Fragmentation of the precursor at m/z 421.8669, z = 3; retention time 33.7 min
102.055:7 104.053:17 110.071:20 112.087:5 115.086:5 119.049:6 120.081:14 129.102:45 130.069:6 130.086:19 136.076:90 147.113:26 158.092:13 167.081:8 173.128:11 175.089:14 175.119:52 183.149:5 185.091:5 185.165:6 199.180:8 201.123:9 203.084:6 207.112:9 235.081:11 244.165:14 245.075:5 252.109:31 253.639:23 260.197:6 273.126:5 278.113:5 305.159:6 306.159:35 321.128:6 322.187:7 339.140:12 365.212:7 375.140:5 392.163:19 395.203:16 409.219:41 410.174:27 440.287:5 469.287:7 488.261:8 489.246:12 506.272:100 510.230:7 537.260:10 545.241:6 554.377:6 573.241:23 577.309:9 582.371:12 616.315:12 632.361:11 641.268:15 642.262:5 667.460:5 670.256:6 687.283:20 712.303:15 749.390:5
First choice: NHSAYNAPSFR (0.99)
Share of listed intensity explained: 59% | Cleavages seen: 9 of 10 | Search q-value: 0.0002 | Precursor neutral mass: 1262.579 Da | Residues the ladder does not order: N1-H2
Peaks accounted for: {"immonium H": 110.071, "immonium R-NH3": 112.087, "immonium F": 120.081, "immonium Y": 136.076, "y(1)-NH3": 158.092, "PS-H2O internal": 167.081, "y(1)": 175.119, "PS internal": 185.091, "b(2)-NH3": 235.081, "b(2)": 252.109, "y(4)++": 253.639, "YN internal": 278.113, "y(2)-NH3": 305.159, "b(3)-H2O": 321.128, "y(2)": 322.187, "b(3)": 339.140, "b(4)-H2O": 392.163, "y(3)": 409.219, "b(4)": 410.174, "y(4)-H2O": 488.261, "y(4)-NH3": 489.246, "y(4)": 506.272, "b(10)++": 545.241, "b(5)": 573.241, "y(5)": 577.309, "b(6)-NH3": 670.256, "b(6)": 687.283}

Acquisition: The material is from Homo sapiens. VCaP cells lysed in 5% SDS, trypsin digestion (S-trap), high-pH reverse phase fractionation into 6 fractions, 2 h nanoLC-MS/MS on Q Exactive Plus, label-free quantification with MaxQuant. Conditions of this sample: strain: VCaP; material: prostate cancer cell line. Enzyme used for proteolysis: trypsin. The fragmentation method was HCD, and the measurements were made on Q Exactive Plus.